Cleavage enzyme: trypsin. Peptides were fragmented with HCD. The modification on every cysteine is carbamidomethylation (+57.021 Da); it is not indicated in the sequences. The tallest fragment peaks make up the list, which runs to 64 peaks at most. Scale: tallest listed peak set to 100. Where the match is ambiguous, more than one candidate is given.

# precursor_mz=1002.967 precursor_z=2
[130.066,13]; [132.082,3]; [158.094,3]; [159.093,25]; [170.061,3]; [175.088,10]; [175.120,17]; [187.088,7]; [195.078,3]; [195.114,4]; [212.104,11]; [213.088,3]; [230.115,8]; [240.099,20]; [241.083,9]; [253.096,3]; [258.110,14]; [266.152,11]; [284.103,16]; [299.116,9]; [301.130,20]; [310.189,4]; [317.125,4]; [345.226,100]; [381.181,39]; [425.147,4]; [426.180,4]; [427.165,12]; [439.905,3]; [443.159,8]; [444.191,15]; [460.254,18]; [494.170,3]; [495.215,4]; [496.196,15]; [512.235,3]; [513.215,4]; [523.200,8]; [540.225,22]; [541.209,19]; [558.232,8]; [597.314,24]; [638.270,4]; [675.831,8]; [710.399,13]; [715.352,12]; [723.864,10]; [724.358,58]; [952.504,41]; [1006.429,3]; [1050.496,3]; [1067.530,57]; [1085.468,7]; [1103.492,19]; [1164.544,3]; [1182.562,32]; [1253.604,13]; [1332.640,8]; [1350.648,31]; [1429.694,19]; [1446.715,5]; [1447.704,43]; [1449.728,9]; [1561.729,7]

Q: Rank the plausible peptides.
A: QEWNPPAN(+0.98)DNQLHDGLR (confident, 99%)

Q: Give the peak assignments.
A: 158.09 is y1-NH3 | 159.09 is imm(W) | 175.12 is y1 | 195.11 is int. PP | 212.10 is int. NP | 230.12 is a2 | 240.10 is b2-H2O | 241.08 is b2-NH3 | 253.10 is int. HD | 258.11 is b2 | 266.15 is int. PPA | 301.13 is int. WN | 345.23 is y3 | 381.18 is int. PPAN(+0.98) | 426.18 is b3-H2O | 427.17 is b3-NH3 | 444.19 is b3 | 460.25 is y4 | 540.23 is b4-H2O | 541.21 is b4-NH3 | 558.23 is b4 | 597.31 is y5 | 675.83 is y12(2+) | 710.40 is y6 | 715.35 is y13-H2O(2+) | 724.36 is y13(2+) | 952.50 is y8 | 1050.50 is y9-NH3 | 1067.53 is y9 | 1164.54 is y10-H2O | 1182.56 is y10 | 1253.60 is y11 | 1332.64 is y12-H2O | 1350.65 is y12 | 1429.69 is y13-H2O | 1447.70 is y13 | 1561.73 is y14